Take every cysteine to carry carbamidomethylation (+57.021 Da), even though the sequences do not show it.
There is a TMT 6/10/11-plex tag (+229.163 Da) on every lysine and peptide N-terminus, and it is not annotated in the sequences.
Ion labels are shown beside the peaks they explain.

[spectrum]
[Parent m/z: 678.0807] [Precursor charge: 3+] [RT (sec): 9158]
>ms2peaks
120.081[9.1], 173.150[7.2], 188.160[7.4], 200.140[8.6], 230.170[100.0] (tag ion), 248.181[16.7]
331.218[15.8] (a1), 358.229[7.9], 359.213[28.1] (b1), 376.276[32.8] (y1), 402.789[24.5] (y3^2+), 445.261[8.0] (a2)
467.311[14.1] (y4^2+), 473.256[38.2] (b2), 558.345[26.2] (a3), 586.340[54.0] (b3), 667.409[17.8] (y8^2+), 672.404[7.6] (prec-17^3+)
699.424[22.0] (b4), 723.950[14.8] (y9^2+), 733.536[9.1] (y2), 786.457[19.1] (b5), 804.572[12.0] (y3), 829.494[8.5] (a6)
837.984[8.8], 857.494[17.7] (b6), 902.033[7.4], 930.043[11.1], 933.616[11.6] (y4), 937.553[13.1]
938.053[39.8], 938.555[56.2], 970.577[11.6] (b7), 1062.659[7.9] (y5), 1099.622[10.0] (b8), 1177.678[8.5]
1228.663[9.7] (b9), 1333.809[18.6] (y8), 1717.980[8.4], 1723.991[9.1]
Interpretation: ENLISALEEAKK
Estimated confidence: 0.99
PTMs: only the fixed ones
Precursor mass error: +0.9 ppm
Matched intensity: 71%
Cleavages seen: 11 of 11
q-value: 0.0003
Source protein: Trifunctional purine biosynthetic protein adenosine-3 (GART, P22102)
Location: 394-405
Species: Homo sapiens
Measured neutral mass: 2031.220 Da

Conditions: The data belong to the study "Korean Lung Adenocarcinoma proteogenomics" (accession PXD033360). Taxonomy: Homo sapiens. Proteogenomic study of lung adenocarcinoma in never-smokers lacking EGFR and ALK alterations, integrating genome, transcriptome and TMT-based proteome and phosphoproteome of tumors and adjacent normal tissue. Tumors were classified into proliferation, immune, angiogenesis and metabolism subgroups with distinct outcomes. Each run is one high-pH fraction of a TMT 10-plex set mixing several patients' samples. Protease: trypsin. Fragmentation by HCD; spectra measured on Q Exactive.